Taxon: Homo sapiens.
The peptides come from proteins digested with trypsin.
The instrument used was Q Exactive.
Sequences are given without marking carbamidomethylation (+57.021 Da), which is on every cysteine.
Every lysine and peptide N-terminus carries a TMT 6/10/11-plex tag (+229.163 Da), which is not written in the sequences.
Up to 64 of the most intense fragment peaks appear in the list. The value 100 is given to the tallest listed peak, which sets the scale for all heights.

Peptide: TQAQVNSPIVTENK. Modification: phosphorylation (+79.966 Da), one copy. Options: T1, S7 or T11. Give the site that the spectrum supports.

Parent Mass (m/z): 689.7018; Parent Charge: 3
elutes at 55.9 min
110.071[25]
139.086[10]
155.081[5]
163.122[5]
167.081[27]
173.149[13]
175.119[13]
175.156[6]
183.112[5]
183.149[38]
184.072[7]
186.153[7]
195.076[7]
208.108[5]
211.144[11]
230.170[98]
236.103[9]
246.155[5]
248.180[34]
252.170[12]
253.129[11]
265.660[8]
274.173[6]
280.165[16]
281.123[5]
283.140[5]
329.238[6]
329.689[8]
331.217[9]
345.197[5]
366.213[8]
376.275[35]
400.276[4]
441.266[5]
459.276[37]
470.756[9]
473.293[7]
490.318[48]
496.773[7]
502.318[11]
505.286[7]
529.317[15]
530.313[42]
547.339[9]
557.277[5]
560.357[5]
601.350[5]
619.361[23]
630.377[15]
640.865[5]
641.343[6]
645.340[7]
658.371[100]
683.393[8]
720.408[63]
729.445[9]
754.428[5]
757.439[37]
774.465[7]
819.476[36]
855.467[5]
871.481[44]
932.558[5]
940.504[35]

The location is S7: TQAQVNS(+79.97)PIVTENK. A modification at S7 accounts for y5 at 819.476 and y6 at 932.558, whereas one at T11 does not. For b3 at 530.313, b4 at 658.371 and b6 at 871.481, S7 gives a match and placement on T1 gives none.

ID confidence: 0.99
Interpreted peaks: 183.149: internal-PI-CO; 211.144: internal-PI; 230.170: tag ion; 331.217: b1; 376.275: y1; 441.266: b2-H2O; 459.276: b2; 473.293: y2-NH3; 490.318: y2; 502.318: a3; 530.313: b3; 601.350: y3-H2O; 619.361: y3; 630.377: a4; 641.343: b4-NH3; 658.371: b4; 720.408: y4; 729.445: a5; 757.439: b5; 819.476: y5; 871.481: b6; 932.558: y6; 940.504: b7-H3PO4